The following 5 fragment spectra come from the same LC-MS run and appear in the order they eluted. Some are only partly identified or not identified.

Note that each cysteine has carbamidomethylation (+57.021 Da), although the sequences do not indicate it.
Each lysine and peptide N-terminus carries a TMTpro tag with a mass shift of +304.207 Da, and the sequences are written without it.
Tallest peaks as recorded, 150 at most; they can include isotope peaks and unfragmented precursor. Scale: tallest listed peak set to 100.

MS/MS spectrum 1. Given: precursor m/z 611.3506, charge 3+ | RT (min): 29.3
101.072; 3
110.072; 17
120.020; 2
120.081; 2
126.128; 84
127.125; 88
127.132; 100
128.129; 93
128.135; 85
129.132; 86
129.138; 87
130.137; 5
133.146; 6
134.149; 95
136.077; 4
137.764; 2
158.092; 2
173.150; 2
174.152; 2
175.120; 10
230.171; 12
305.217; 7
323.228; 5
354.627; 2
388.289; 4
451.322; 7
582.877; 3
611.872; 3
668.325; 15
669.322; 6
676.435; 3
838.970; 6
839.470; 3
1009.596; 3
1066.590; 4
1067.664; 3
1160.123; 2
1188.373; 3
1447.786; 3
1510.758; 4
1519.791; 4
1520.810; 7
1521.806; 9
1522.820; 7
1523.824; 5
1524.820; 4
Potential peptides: unassigned

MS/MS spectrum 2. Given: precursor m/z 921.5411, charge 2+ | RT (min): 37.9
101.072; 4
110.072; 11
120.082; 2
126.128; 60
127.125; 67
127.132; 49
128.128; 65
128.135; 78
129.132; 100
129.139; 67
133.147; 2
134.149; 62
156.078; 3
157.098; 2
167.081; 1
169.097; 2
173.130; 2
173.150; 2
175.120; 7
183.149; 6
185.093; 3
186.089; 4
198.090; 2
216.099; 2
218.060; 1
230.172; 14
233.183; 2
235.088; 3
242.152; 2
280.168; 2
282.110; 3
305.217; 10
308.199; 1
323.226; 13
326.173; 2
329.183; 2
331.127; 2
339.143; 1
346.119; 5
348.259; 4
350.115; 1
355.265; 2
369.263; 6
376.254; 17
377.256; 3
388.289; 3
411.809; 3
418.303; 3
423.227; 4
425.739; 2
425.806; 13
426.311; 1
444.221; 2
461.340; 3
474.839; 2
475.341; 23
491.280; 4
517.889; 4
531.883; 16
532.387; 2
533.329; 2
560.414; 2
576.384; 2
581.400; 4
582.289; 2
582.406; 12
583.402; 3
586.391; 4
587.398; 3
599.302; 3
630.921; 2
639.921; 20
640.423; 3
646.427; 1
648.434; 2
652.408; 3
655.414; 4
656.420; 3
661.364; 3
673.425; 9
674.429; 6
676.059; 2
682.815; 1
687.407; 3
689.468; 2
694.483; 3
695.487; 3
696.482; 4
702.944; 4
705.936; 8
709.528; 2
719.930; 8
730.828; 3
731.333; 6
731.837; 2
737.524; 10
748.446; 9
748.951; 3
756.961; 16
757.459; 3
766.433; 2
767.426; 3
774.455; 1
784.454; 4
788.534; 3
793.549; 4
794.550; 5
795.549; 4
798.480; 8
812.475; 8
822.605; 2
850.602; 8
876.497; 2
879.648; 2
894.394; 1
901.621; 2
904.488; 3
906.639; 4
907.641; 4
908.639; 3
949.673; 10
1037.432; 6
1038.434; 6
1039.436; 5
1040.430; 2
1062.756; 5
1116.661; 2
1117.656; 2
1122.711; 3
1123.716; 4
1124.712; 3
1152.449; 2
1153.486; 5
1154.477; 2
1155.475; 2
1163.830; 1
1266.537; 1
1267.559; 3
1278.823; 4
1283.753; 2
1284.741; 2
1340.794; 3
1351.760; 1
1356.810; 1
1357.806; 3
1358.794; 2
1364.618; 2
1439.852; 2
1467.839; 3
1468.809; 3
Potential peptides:
1) KIVITDCGQLS 0.90
Mods: only the fixed ones; Matched intensity: 60%; Backbone bonds with an ion: 9 of 10; Organism: Mus musculus
Matched peaks:
101.072 → imm(Q)
126.128 → reporter ion
127.125 → reporter ion
127.132 → reporter ion
128.128 → reporter ion
128.135 → reporter ion
129.132 → reporter ion
129.139 → reporter ion
133.147 → reporter ion
134.149 → reporter ion
305.217 → intact tag
329.183 → y3-H2O+
346.119 → int(CGQ)
582.406 → b5++
630.921 → b6-H2O++
639.921 → b6++
640.423 → b6++ isotope
709.528 → a1+
719.930 → b7++
737.524 → b1+
748.446 → b8++
748.951 → b8++ isotope
812.475 → b9++
822.605 → a2+
850.602 → b2+
949.673 → b3+
1062.756 → b4+
1278.823 → b6+

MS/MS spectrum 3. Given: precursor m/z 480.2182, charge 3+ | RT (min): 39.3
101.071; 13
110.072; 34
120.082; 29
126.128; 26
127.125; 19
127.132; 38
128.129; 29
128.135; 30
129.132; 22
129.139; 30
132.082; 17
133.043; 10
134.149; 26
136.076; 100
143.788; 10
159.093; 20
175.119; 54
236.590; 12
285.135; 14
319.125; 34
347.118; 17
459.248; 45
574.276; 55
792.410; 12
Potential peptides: unknown

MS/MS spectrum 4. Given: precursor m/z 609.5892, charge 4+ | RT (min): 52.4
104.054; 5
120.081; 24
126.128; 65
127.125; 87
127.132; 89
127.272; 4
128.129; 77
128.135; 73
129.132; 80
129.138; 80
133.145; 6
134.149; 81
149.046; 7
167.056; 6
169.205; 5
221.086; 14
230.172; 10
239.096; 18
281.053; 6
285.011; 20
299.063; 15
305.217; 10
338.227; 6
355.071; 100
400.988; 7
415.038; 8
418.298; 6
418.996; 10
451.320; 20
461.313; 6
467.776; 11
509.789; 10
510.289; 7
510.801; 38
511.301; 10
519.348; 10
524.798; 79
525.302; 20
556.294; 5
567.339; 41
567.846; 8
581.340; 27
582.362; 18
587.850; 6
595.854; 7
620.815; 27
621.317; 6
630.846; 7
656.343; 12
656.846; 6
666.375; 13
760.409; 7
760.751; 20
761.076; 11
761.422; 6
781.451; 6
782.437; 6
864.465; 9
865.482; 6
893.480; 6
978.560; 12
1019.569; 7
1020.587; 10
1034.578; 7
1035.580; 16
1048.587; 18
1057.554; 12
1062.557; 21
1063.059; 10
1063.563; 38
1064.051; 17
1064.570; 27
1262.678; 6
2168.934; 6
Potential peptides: no reliable match

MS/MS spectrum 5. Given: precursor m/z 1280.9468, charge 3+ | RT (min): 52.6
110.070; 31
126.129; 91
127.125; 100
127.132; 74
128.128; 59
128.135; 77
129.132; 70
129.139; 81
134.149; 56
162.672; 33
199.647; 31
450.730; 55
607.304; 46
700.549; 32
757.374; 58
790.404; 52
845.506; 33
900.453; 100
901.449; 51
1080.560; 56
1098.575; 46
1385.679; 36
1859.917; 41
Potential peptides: no peptide assigned

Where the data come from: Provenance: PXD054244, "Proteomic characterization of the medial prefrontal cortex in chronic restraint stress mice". This sample is of Mus musculus origin. Peptides were produced with trypsin as the protease. Recorded on Orbitrap Fusion Lumos.